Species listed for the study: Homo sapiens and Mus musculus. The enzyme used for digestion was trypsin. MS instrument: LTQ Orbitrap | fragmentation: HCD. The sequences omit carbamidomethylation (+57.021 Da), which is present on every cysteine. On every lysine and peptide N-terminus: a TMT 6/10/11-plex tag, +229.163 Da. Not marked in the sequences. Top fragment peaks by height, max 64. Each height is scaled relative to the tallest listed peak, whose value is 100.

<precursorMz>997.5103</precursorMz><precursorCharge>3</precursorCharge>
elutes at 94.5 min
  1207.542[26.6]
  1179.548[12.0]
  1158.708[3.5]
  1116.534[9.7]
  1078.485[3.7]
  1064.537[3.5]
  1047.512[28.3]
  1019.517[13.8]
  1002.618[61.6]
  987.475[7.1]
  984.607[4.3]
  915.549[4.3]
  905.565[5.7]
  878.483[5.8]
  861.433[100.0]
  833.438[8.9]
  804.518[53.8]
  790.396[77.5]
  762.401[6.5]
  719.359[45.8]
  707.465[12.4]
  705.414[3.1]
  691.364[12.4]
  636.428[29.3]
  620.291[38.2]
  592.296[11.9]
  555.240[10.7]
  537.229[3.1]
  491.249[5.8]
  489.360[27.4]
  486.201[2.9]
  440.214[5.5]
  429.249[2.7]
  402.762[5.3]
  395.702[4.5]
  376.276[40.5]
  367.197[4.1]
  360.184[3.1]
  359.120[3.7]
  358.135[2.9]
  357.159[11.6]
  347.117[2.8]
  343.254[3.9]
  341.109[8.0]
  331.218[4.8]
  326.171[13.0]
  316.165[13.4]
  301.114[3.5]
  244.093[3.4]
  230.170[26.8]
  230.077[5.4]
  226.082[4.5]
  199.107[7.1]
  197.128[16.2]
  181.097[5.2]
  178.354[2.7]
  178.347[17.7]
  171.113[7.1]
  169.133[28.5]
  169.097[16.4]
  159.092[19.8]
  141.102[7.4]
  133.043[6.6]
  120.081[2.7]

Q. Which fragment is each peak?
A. {"376.276": "y1", "489.360": "y2", "636.428": "y3", "707.465": "y4", "804.518": "y5", "402.762": "y5 2+", "905.565": "y6", "1002.618": "y7", "1158.708": "y9", "331.218": "b1", "491.249": "b2", "620.291": "b3", "719.359": "b4", "790.396": "b5", "861.433": "b6", "1047.512": "b7", "1207.542": "b8", "984.607": "y7-H2O", "592.296": "a3", "691.364": "a4", "762.401": "a5", "833.438": "a6", "1019.517": "a7", "1179.548": "a8", "141.102": "internal PA-CO", "169.097": "internal PA", "169.133": "internal PV-CO", "171.113": "internal VA", "181.097": "internal PT-H2O", "197.128": "internal PV", "199.107": "internal PT", "226.082": "internal EN-H2O", "230.077": "internal ND", "244.093": "internal EN", "301.114": "internal NDA", "316.165": "internal PAF", "326.171": "internal PVE", "341.109": "internal END-H2O", "347.117": "internal WC", "357.159": "internal CPV", "358.135": "internal NDAG", "359.120": "internal END", "367.197": "internal PTPA", "429.249": "internal PAFL", "440.214": "internal PVEN", "486.201": "internal CPVE", "555.240": "internal PVEND", "120.081": "imm. F", "133.043": "imm. C(cam)", "159.092": "imm. W", "230.170": "cleaved tag"}

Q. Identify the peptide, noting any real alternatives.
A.
#1 TCEVAAWCPVENDAGVPTPAFLK (prob. 99%)

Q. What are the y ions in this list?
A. y1, y2, y3, y4, y5, y6, y7 and y9.

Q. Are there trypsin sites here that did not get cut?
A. The peptide contains none.

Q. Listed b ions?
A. b1, b2, b3, b4, b5, b6, b7 and b8.